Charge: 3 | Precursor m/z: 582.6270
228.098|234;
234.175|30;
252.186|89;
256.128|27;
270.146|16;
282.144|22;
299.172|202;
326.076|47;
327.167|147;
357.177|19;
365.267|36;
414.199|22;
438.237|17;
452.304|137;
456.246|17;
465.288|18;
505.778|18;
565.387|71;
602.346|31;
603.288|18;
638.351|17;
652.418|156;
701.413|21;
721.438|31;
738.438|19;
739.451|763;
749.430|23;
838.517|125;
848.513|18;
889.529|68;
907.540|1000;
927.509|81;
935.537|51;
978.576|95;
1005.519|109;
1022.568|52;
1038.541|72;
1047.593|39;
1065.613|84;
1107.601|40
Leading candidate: TPTLQPT[Phospho]PEVHNGLR[Label:13C(6)]
Probability correct: 0.90
Molecular formula: C66[13C]6H119N22O26P
Calculated mass: 1744.8605 Da
Precursor error: -0.7 ppm
Explained intensity: 7%
Bond coverage: 6 of 14
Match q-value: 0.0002
Measured neutral mass: 1744.859 Da
Order not fixed by the main ion series: T1-Q5, P8-E9, N12-R15
Marked peaks:
- 465.29: y4
- 602.35: y5
- 701.41: y6
- 927.51: y8
- 603.29: y10 2+
- 638.35: b6
- 505.78: y9-H3PO4 2+
- 1107.60: y10-H3PO4
- 282.14: b3-H2O

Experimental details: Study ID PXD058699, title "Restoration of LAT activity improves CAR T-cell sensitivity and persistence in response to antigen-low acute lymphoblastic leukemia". The origin of the sample is Homo sapiens. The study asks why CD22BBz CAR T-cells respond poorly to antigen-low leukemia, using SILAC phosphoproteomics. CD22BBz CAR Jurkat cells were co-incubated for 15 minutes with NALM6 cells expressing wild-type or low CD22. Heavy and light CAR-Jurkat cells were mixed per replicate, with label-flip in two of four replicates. Digestion enzyme: trypsin. What were the spectra measured on? Q Exactive HF-X. Processing: isotope clusters collapsed and converted to charge 1; other peaks left as measured.